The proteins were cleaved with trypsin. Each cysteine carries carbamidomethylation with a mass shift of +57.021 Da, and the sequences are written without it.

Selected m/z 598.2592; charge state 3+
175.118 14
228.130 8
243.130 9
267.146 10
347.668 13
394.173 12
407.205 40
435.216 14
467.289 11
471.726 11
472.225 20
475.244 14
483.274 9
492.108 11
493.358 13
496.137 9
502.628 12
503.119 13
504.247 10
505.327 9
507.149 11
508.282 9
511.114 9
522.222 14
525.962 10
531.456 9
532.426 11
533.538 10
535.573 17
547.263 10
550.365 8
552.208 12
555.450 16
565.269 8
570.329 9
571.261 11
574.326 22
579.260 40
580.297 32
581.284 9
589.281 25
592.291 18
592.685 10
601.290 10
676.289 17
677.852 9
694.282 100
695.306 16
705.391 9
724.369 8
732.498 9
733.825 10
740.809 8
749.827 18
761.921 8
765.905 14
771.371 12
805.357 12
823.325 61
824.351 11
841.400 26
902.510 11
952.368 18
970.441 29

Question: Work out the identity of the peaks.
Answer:
ion	m/z
y1+	175.118
y5+	579.260
y6+	694.282
y7+	823.325
y8+	952.368
b5++	347.668
b6+	841.400
b7+	970.441
y12-H2O++	740.809
a2+	267.146
internal FRQD	547.263

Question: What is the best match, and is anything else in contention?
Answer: FFRQDFEEN[+0.9840]GSMER
Confidence: 0.99

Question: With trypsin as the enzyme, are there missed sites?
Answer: 1, on the C-terminal side of R3.